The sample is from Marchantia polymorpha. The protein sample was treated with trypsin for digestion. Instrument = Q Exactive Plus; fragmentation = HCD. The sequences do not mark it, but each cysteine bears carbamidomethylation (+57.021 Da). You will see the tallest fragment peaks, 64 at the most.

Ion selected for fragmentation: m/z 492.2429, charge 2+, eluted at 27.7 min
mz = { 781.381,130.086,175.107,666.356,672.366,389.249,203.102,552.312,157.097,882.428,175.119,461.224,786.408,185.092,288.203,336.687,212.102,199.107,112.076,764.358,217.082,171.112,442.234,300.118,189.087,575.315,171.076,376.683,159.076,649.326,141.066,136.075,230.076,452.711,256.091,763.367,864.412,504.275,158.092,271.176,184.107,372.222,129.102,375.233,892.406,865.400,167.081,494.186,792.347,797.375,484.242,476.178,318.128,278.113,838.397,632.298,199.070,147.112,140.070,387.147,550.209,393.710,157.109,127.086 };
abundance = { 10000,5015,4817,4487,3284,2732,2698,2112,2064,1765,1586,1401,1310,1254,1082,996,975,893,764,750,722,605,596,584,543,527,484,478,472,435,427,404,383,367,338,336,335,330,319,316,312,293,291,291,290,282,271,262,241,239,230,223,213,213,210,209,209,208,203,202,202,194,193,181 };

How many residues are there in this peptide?
Number of residues: 8.

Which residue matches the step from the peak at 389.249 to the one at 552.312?
A gap of 163.063 fits tyrosine (Y), residue mass 163.063.

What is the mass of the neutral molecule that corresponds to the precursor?
982.471 Da, which is the difference m/z − 1.00728 multiplied by 2.

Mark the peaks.
y1 +R 175.119
y2 +L 288.203
y3 +T 389.249
y4 +Y 552.312
y5 +N 666.356
y6 +D 781.381
y7 +T 882.428
b2 +TT 203.102
b3 +D 318.128
y1-18 157.109
y1-17 158.092
y2-17 271.176
y3-17 372.222
y5-17 649.326
y6-18 763.367
y6-17 764.358
y7-18 864.412
y7-17 865.400
b2-18 185.092
b3-18 300.118
a2 175.107
int. TD-28 189.087
int. TD-18 199.070
int. TD 217.082
int. DN 230.076
int. NY 278.113
int. TDNY 494.186
Imm-Y 136.075

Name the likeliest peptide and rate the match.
{"TTDNYTLR": 0.99}
Likely also present: TPNPAEVTR, charge 2, m/z 492.76; its peaks: b2 199.107, y3 375.233, y4 504.275, y5 575.315, y6 672.366, y7 786.408